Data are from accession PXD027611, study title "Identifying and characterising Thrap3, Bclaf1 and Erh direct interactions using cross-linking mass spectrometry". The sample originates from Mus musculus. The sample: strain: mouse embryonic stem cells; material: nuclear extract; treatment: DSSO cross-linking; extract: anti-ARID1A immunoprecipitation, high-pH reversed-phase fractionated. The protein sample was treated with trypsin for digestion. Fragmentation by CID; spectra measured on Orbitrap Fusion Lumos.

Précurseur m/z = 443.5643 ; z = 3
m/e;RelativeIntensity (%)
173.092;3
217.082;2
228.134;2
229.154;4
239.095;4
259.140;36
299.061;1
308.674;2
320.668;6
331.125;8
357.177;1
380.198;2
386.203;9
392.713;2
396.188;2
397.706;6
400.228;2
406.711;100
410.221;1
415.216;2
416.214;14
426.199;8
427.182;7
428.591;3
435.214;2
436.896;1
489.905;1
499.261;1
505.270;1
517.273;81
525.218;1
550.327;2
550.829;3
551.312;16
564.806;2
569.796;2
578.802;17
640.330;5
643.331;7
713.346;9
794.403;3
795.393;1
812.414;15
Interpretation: ATPSENLVPSSAR
Conf.: 90%
Other candidates: none in contention
Precursor error: -1.6 ppm
Intensity explained: 50%
Backbone bonds with an ion: 4 of 12
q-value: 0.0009
Taxon: Mus musculus
Measured neutral mass: 1327.671 Da
Order taken from the database: A1-T2, P3-S4, E5-L7, P9-R13
Assigned peaks: y5 at 517.273, y5^2 at 259.140, y11^2 at 578.802, b8 at 812.414, b7 at 713.346, y11^3 at 386.203, int SEN at 331.125, int PSENLV at 640.330, b2 at 173.092, b8-H2O at 794.403, int NL at 228.134, int SE at 217.082, y11-H2O^2 at 569.796, y6^2 at 308.674, b8-NH3 at 795.393, y5-H2O at 499.261, b4 at 357.177